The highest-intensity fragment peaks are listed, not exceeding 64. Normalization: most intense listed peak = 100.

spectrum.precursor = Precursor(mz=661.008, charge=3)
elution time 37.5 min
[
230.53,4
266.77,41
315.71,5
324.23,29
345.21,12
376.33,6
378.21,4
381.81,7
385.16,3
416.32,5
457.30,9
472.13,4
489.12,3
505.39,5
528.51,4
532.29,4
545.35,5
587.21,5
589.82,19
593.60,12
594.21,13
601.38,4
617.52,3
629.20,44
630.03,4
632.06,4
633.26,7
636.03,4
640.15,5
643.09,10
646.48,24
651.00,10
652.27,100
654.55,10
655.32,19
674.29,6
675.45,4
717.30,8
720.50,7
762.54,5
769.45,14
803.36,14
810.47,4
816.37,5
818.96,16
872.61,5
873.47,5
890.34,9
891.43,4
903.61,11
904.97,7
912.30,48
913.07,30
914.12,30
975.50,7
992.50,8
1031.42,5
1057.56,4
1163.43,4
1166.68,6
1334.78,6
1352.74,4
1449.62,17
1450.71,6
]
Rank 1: [TMT6plex]-DVTEESVTEDDK[TMT6plex]R
Match confidence: very high
Lower-ranked matches: n/a
Modified residues: a TMT 6/10/11-plex tag on the N-terminus and a TMT 6/10/11-plex tag on K12; Elemental formula: C76[13C]8H139N19[15N]2O33; Explained intensity: 35%; Bond coverage: 10 of 12; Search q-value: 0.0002; Source protein: Overexpressed in colon carcinoma 1 protein (OCC1, Q8TAD7); Species: Homo sapiens; Neutral mass: 1980.002 Da; Residues the ladder does not order: T8-E9, K12-R13
What each peak is: {"y2 2+": 266.77, "y3 2+": 324.23, "b1": 345.21, "y4 2+": 381.81, "a2": 416.32, "y2": 532.29, "b3": 545.35, "y8 2+": 589.82, "b9-H2O 2+": 601.38, "y9 2+": 654.55, "precursor-H2O 3+": 655.32, "b4": 674.29, "y4": 762.54, "y11 2+": 769.45, "b5": 803.36, "y12 2+": 818.96, "y5-H2O": 873.47, "b6": 890.34, "y6-NH3": 975.50, "y6": 992.50, "b11": 1449.62, "b11 isotope": 1450.71}

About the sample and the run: Species of origin: Homo sapiens. The sample: fraction: 2. The digesting enzyme was trypsin. Spectra were recorded on Orbitrap Fusion Lumos using CID fragmentation. Expect fragment mass errors of up to 0.5 m/z.